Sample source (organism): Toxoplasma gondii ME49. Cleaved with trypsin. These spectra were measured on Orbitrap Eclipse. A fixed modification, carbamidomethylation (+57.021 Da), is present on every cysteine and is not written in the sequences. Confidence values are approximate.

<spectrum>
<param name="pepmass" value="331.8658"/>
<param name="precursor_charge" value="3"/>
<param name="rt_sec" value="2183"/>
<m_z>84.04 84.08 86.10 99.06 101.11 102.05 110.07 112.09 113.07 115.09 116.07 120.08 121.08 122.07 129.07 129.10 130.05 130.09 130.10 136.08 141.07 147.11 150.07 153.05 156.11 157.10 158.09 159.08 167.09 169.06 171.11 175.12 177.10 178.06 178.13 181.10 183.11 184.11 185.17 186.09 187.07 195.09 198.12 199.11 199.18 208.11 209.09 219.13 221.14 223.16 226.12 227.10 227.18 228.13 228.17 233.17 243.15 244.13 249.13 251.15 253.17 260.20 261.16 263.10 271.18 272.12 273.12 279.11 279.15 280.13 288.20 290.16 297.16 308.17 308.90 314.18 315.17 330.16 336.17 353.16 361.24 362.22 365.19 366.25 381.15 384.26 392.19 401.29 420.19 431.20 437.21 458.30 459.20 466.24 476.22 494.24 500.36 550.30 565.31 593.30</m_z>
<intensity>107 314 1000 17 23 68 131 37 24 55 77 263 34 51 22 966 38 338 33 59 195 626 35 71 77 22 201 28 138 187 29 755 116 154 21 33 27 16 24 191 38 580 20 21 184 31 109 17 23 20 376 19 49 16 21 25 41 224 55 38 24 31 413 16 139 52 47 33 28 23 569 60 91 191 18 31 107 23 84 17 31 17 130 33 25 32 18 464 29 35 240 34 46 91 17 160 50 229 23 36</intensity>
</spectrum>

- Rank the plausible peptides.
  GHLGEVLLR
How sure: 99%

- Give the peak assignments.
  84.04 is immonium E-H2O; 86.10 is immonium L/I; 102.05 is immonium E; 110.07 is immonium H; 112.09 is immonium R-NH3; 158.09 is y1-NH3; 167.09 is a2; 175.12 is y1; 195.09 is b2; 271.18 is y2-NH3; 288.20 is y2; 290.16 is b3-H2O; 297.16 is b6 2+; 308.17 is b3; 365.19 is b4; 384.26 is y3-NH3; 401.29 is y3; 437.21 is internal HLGE; 466.24 is a5; 476.22 is b5-H2O; 494.24 is b5; 500.36 is y4; 565.31 is a6; 593.30 is b6

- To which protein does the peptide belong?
  Sm protein F (TGME49_213410, A0A125YSB4), residues 59 to 67.

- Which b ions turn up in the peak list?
  b2, b3, b4, b5 and b6.

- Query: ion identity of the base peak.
  The peak at m/z 86.10 belongs to immonium L/I, i.e. the immonium ion of leucine or isoleucine.